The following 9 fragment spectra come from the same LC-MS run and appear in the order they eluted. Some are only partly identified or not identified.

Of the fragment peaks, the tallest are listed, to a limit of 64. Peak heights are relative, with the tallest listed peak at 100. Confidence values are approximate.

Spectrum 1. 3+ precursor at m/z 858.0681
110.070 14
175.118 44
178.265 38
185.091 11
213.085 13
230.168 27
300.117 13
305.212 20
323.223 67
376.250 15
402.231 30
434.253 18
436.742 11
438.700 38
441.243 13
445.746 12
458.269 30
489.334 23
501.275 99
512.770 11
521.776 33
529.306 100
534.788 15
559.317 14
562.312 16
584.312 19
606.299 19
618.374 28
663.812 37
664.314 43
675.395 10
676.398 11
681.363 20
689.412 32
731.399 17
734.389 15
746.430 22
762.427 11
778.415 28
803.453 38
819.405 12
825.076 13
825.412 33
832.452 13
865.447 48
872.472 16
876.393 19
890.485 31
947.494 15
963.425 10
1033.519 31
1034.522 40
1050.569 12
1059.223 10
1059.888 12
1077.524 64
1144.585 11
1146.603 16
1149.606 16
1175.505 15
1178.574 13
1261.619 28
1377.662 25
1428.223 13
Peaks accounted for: y1 at 175.118, int SP at 185.091, int PD at 213.085, int PDS at 300.117, whole tag at 305.212, b1 at 376.250, y7^2 at 438.700, b2 at 489.334, y4 at 501.275, y5-H3PO4 at 584.312, b3 at 618.374, y6-H3PO4 at 681.363, b4 at 689.412, b5 at 746.430, y7-H3PO4 at 778.415, b6 at 803.453, prec-H3PO4^3 at 825.412, y8-H3PO4 at 865.447, b7-H2O at 872.472, y7 at 876.393, b7 at 890.485, y8 at 963.425, y10-H3PO4 at 1077.524, b10 at 1149.606, y10 at 1175.505, y11-H3PO4 at 1178.574
Assignment: (tmtpro)-ALEAGGSTSAM(ox)TPDSPPT(ph)PTQR [0.99]

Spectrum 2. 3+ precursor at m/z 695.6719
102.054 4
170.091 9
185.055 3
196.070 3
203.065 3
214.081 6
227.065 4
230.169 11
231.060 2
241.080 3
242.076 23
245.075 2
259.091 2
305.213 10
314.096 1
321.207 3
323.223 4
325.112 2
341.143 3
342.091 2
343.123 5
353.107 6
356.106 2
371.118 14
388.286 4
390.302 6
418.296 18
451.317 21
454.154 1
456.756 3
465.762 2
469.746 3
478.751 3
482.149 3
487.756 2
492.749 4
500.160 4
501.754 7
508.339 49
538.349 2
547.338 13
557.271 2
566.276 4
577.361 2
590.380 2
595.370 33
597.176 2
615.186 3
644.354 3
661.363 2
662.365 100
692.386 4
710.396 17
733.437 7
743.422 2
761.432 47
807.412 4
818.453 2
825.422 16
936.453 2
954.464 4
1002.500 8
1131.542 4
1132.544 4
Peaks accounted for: imm E at 102.054, int S(-h2o)D at 185.055, int DS at 203.065, int ED-H2O at 227.065, int DD at 231.060, int EE-H2O at 241.080, int GS(-h2o)D at 242.076, int ED at 245.075, int EE at 259.091, whole tag at 305.213, int S(-h2o)DE at 314.096, int DVGS(-h2o) at 341.143, int GS(-h2o)DE at 371.118, a1 at 390.302, b1 at 418.296, y1 at 451.317, y2 at 508.339, b2 at 547.338, y3-H2O at 577.361, y3 at 595.370, b3-H2O at 644.354, b3 at 662.365, y4-H2O at 692.386, y4 at 710.396, a4 at 733.437, b4-H2O at 743.422, b4 at 761.432, y5-H2O at 807.412, b5 at 818.453, y5 at 825.422, y6-H2O at 936.453, y6 at 954.464, b7 at 1002.500, b8 at 1131.542, b8 M+1 at 1132.544
Assignment: (tmtpro)-IEDVGS(-h2o)DEEDDSGK(tmtpro) [0.80] or (tmtpro)-IEDVGSD(-h2o)EEDDSGK(tmtpro) [0.10]

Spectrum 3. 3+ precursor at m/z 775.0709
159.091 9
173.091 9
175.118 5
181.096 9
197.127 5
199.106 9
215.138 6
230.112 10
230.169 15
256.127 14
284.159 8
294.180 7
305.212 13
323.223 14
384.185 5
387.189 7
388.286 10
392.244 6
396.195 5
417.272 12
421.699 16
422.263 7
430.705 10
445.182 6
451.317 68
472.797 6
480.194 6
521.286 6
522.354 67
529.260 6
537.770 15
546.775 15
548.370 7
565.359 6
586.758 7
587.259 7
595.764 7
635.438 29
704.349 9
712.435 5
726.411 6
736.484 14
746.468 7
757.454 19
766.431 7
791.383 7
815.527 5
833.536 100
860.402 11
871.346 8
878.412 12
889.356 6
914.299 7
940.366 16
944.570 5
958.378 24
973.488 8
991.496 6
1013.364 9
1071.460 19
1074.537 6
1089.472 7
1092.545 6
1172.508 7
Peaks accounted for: int TA at 173.091, int PT-H2O at 181.096, int IT-H2O at 197.127, int PT at 199.106, int IT at 215.138, int TQ at 230.112, whole tag at 305.212, b1 at 392.244, y5^2 at 417.272, y1 at 451.317, b2 at 521.286, y2 at 522.354, y3 at 635.438, b4-H3PO4 at 704.349, y4 at 736.484, b5-H3PO4 at 791.383, y5-H2O at 815.527, y5 at 833.536, b5-H2O at 871.346, b6-H3PO4 at 878.412, b5 at 889.356, y6-NH3 at 944.570, b6-H2O at 958.378, b7-H3PO4 at 991.496, b7-H2O at 1071.460, b7 at 1089.472, b8-H3PO4 at 1092.545, b8-H2O at 1172.508
Assignment: (tmtpro)-SES(ph)NSSITATQPTLAK(tmtpro) [0.98]

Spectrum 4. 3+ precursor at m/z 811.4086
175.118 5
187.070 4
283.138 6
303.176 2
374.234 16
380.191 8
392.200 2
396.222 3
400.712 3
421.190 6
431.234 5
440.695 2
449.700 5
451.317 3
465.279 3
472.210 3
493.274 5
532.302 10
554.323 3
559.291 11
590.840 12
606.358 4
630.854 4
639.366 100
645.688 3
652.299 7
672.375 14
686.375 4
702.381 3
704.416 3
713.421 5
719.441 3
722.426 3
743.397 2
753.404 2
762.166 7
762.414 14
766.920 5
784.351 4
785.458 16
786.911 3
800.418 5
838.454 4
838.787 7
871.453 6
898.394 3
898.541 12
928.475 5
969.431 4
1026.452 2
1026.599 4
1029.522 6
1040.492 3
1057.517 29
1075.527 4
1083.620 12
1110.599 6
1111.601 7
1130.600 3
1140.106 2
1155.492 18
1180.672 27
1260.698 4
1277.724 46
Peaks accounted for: y1 at 175.118, int GE at 187.070, int PGQ at 283.138, y2 at 303.176, int PPGQ at 380.191, int PGQL at 396.222, y3 at 431.234, b1 at 472.210, int PPGQL at 493.274, y4 at 559.291, y10^2 at 590.840, int PPGQLL at 606.358, y11-NH3^2 at 630.854, y11^2 at 639.366, b3-H2O at 652.299, y5 at 672.375, b4-H3PO4 at 686.375, b5-H3PO4 at 743.397, b4 at 784.351, y6 at 785.458, b6-H3PO4 at 800.418, b7-H3PO4 at 871.453, b6 at 898.394, y7 at 898.541, b8-H3PO4 at 928.475, b7 at 969.431, b8 at 1026.452, y8 at 1026.599, b9-H3PO4 at 1057.517, y9 at 1083.620, b9 at 1155.492, y10 at 1180.672, y11-NH3 at 1260.698, y11 at 1277.724
Assignment: (tmtpro)-S(ph)PTNGGAGEPPGQLLLQQQR [0.99]

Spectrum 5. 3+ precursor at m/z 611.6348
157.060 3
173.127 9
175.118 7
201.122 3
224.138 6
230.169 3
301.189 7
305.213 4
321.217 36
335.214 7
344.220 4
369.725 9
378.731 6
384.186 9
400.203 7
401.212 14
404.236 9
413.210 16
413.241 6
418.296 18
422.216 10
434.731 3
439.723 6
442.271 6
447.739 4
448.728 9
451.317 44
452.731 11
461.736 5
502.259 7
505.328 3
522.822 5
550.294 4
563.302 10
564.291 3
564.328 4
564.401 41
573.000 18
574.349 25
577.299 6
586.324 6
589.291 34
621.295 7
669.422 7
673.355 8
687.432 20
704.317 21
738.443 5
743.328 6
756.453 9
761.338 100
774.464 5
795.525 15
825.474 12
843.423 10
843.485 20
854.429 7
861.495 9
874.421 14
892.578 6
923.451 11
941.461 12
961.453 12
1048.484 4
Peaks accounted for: int LS-CO at 173.127, y1 at 175.118, int LS at 201.122, whole tag at 305.213, y3-NH3 at 384.186, y3 at 401.212, b1 at 418.296, y4 at 502.259, b2 at 505.328, b3-H3PO4 at 574.349, y5 at 589.291, b4-H3PO4 at 687.432, y6 at 704.317, y7-H2O at 743.328, y7 at 761.338, b5-H3PO4 at 774.464, b5-H2O at 854.429, b6-H3PO4 at 861.495, y8 at 874.421, b6-H2O at 941.461, y9 at 961.453, y10 at 1048.484
Assignment: (tmtpro)-LSS(ph)LSSLGDSTPER [0.95]

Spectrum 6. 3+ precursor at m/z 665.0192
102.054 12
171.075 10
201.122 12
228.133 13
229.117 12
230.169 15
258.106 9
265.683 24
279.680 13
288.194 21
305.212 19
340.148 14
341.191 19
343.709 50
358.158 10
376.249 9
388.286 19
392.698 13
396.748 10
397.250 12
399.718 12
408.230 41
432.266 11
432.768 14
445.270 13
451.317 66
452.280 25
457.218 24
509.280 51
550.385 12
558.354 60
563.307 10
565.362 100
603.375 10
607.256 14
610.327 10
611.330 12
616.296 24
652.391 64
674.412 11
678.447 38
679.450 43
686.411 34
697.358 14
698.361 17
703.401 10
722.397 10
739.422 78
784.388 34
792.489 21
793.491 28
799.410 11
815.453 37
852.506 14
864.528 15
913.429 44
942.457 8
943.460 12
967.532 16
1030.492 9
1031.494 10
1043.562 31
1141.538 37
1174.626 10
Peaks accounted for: imm E at 102.054, int LS at 201.122, int LD at 229.117, int QE at 258.106, whole tag at 305.212, int ELD-H2O at 340.148, int ELD at 358.158, b1 at 376.249, b2-H3PO4 at 445.270, y1 at 451.317, b3-H3PO4 at 558.354, y2 at 565.362, y3 at 652.391, b4-H3PO4 at 686.411, y4-NH3 at 722.397, y4 at 739.422, b4 at 784.388, b5-H3PO4 at 815.453, y5 at 852.506, b5 at 913.429, y6 at 967.532, b7-H3PO4 at 1043.562, b7 at 1141.538
Assignment: (tmtpro)-AS(ph)LQELDLSSNK(tmtpro) [0.98]

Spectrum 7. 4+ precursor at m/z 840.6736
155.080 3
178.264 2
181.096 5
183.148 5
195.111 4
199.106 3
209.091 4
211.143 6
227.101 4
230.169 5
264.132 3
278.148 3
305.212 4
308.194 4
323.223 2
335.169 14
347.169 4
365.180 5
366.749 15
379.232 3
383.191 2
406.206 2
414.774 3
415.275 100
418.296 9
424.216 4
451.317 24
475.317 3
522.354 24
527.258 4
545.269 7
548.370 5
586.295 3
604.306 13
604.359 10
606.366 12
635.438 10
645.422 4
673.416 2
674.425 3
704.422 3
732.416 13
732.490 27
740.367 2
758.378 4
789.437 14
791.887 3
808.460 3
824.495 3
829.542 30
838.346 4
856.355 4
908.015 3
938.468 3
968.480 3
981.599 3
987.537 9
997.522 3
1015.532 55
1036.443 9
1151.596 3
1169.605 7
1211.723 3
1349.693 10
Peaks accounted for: int GP at 155.080, int PT-H2O at 181.096, int PL-CO at 183.148, int PP at 195.111, int PT at 199.106, int PE-H2O at 209.091, int PL at 211.143, int PE at 227.101, whole tag at 305.212, int PPL at 308.194, y4^2 at 366.749, int PPLA at 379.232, int TPPS at 383.191, y5^2 at 415.275, b1 at 418.296, y1 at 451.317, b2 at 475.317, y2 at 522.354, b3 at 604.359, y9^2 at 606.366, y3 at 635.438, a4 at 704.422, b4 at 732.416, y4 at 732.490, b5 at 789.437, y5 at 829.542, y15-H3PO4^2 at 908.015, a7 at 987.537, b7-H2O at 997.522, b7 at 1015.532, b9-H2O at 1151.596, b9 at 1169.605, y9 at 1211.723, b11-H3PO4 at 1349.693
Assignment: (tmtpro)-LGEQGPEPGPT(ph)PPQT(ph)PTPPSTPPLAK(tmtpro) [0.55] or (tmtpro)-LGEQGPEPGPT(ph)PPQTPT(ph)PPSTPPLAK(tmtpro) [0.35] or (tmtpro)-LGEQGPEPGPTPPQT(ph)PT(ph)PPSTPPLAK(tmtpro) [0.05]

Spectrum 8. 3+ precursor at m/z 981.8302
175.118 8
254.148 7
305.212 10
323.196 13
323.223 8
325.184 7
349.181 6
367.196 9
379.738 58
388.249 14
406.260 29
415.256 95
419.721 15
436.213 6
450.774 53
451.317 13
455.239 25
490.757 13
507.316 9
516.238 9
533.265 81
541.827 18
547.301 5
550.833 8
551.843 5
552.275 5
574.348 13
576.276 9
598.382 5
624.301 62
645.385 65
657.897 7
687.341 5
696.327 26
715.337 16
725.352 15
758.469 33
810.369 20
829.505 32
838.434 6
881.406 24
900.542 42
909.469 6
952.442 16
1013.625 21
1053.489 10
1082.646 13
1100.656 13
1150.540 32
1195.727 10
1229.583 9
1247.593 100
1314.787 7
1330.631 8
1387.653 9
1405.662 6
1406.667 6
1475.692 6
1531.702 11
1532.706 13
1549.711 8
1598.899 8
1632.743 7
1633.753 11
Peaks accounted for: y1 at 175.118, whole tag at 305.212, y3 at 349.181, int PPTA at 367.196, b1 at 406.260, y4 at 436.213, y5-NH3 at 516.238, y5 at 533.265, int PPTAAN at 552.275, b3 at 574.348, y12^2 at 624.301, b4 at 645.385, y6 at 696.327, b5 at 758.469, y7 at 810.369, b6 at 829.505, y8 at 881.406, b7 at 900.542, y9 at 952.442, b8 at 1013.625, y10 at 1053.489, b9-H2O at 1082.646, b9 at 1100.656, y11 at 1150.540, b10-H2O at 1195.727, y12-H2O at 1229.583, y12 at 1247.593, b11 at 1314.787, y13-H3PO4 at 1330.631, y14-H3PO4 at 1387.653, y16-H3PO4 at 1531.702, y16-H3PO4 M+1 at 1532.706, b15-H3PO4 at 1598.899, y17-H3PO4 at 1632.743, y17-H3PO4 M+1 at 1633.753
Assignment: (tmtpro)-TPAALAALSLTGSGT(ph)PPTAANYPSSSR [0.50] or (tmtpro)-TPAALAALSLTGS(ph)GTPPTAANYPSSSR [0.45]

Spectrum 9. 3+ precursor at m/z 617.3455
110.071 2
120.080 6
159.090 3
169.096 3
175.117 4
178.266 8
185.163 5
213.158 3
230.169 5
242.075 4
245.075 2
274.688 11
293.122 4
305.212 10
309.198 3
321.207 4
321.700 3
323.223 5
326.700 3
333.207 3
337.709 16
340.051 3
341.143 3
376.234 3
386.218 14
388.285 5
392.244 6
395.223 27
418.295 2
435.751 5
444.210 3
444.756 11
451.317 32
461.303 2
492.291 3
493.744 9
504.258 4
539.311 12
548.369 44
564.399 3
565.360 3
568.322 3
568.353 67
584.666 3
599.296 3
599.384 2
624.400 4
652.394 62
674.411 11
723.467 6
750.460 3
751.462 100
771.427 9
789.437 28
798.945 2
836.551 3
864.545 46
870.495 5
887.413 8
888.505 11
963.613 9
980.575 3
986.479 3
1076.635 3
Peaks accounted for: imm F at 120.080, int LV-CO at 185.163, int LV at 213.158, y2^2 at 274.688, whole tag at 305.212, y3-H3PO4^2 at 309.198, y4-H3PO4^2 at 337.709, int DGS(ph) at 340.051, b1 at 392.244, y5-H3PO4^2 at 395.223, y5^2 at 444.210, y6-H3PO4^2 at 444.756, y1 at 451.317, y6^2 at 493.744, b2 at 539.311, y2 at 548.369, a3 at 624.400, b3 at 652.394, y4-H3PO4 at 674.411, a4 at 723.467, b4 at 751.462, y5-H3PO4 at 789.437, a5 at 836.551, b5 at 864.545, y5 at 887.413, y6-H3PO4 at 888.505, b6 at 963.613, y6 at 986.479
Assignment: (tmtpro)-SFLVIVDGS(ph)PK(tmtpro) [0.99]

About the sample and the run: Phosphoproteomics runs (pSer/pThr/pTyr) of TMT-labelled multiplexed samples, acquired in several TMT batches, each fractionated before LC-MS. Experimental condition: fraction: 7. Enzyme used for proteolysis: trypsin. Precursor fragmentation: HCD.